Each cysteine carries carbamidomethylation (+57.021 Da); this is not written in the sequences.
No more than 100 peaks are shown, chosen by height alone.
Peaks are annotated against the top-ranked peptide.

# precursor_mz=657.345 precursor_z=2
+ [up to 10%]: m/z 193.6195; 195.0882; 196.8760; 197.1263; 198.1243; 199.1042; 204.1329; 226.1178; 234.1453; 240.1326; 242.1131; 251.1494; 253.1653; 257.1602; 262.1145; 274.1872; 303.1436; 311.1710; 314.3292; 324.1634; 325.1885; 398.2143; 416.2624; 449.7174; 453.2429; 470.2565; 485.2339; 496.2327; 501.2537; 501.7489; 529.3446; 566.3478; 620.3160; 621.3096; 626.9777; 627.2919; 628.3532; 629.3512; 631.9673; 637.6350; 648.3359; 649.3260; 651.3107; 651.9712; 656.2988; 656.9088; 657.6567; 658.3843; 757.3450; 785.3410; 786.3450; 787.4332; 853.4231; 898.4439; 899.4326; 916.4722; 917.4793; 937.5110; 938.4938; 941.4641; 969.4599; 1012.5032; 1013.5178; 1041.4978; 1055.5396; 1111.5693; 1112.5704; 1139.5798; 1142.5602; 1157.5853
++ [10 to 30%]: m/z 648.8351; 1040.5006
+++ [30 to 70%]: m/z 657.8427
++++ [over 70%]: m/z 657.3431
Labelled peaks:
  242.1131 b3
  257.1602 y2-NH3
  274.1872 y2
  398.2143 b4
  416.2624 y4
  449.7174 b8++
  485.2339 b9++
  529.3446 y5
  620.3160 y11-NH3++
  648.3359 prec-H2O++
  648.8351 prec-NH3++
  657.3431 prec++
  657.8427 prec++ isotope
  757.3450 a7
  785.3410 b7
  786.3450 b7 isotope
  787.4332 y7
  916.4722 y8
  917.4793 y8 isotope
  941.4641 a9
  969.4599 b9
  1012.5032 a10
  1040.5006 b10
  1041.4978 b10 isotope
  1055.5396 y9-NH3
  1111.5693 a11
  1112.5704 a11 isotope
  1139.5798 b11
Candidates:
* GPSREEELAAVR | secure
Modifications: none; Molecular formula: C54H92N18O20; Calculated mass: 1312.6735 Da; Matched intensity: 70%; Source protein: Multiple myeloma tumor-associated protein 2 (MMTAG2, Q9BU76); Residues: 60-71; Taxon: Homo sapiens

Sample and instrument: Peptides were produced with trypsin as the protease. The peptide ions were fragmented by HCD; the mass spectrometer was Q Exactive.